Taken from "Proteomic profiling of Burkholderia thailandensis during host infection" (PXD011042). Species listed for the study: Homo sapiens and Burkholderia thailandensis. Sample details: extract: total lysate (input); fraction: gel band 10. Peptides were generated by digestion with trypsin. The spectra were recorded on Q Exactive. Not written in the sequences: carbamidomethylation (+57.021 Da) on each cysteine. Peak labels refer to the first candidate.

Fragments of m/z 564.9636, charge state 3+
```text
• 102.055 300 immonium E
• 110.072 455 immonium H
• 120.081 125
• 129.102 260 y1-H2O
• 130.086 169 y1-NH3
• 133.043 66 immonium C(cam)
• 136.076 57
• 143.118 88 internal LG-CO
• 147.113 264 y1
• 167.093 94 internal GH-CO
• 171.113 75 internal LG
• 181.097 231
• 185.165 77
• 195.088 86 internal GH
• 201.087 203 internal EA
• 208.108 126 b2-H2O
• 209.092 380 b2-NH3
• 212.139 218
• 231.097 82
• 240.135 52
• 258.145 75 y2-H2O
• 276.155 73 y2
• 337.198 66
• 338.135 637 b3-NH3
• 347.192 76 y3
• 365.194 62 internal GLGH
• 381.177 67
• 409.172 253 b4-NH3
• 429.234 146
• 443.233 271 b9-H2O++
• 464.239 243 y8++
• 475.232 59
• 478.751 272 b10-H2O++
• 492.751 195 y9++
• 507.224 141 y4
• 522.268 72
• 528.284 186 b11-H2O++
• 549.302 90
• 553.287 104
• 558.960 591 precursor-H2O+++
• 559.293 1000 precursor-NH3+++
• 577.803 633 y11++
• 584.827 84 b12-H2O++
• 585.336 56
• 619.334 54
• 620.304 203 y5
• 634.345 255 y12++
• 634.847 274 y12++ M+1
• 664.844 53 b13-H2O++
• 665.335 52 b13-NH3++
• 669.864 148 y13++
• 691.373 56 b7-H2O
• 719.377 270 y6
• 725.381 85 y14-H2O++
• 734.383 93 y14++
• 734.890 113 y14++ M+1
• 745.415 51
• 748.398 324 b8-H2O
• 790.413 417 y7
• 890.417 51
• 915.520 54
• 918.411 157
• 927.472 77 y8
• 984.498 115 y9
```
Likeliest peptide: QPEALGLGHAVLCAEK
ID confidence: 0.99
Not ruled out: -
Share of listed intensity explained: 84% | Bond coverage: 13 of 15 | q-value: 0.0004 | Source protein: UTP--glucose-1-phosphate uridylyltransferase (C7S16_0335, A0AAW9CVS9) | Location: 105-120 | Taxon: Burkholderia thailandensis